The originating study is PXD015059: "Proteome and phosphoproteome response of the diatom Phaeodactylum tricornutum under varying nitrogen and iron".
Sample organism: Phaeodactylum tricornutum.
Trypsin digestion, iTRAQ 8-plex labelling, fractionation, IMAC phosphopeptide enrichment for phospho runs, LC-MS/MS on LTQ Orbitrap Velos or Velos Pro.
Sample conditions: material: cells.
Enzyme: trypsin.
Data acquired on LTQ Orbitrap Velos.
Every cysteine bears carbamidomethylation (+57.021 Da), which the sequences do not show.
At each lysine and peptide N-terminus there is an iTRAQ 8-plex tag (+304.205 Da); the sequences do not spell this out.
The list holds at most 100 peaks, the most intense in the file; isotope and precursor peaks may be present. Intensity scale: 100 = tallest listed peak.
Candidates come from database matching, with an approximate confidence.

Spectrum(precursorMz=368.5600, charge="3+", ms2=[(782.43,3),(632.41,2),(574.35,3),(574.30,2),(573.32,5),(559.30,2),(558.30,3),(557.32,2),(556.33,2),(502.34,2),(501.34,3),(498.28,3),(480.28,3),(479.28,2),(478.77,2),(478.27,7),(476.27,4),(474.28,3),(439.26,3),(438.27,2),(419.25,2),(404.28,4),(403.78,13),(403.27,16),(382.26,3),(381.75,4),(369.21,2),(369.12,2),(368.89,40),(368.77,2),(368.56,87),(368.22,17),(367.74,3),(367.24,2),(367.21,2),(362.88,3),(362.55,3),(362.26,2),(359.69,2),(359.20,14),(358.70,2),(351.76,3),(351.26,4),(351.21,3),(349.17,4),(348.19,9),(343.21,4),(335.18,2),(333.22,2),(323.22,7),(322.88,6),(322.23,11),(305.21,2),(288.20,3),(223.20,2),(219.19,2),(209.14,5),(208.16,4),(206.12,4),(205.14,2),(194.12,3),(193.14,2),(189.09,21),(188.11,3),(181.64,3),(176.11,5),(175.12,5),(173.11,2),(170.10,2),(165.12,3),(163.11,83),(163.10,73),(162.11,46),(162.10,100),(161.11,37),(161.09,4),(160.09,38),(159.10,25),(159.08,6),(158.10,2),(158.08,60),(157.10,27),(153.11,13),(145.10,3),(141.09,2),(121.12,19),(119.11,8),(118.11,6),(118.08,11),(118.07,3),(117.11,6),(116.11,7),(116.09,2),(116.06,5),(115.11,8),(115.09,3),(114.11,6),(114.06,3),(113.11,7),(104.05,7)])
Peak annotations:
* 368.56 = precursor^3
* 368.89 = precursor^3 iso1
* 121.12 = reporter ion
* 359.20 = y3
* 115.11 = reporter ion
* 119.11 = reporter ion
* 116.11 = reporter ion
* 113.11 = reporter ion
* 114.11 = reporter ion
* 118.11 = reporter ion
* 117.11 = reporter ion
* 175.12 = y1
* 476.27 = b2
* 343.21 = y6^2
* 362.55 = precursor-H2O^3
* 498.28 = y4-NH3
* 362.88 = precursor-H2O^3 iso1
* 419.25 = b1
Best match: NGLRPSR (prob. 90%)
Formula: C39[13C]7H82N17[15N]O13 | Error: +6.1 ppm | Residues the ladder does not order: L3-R4, P5-S6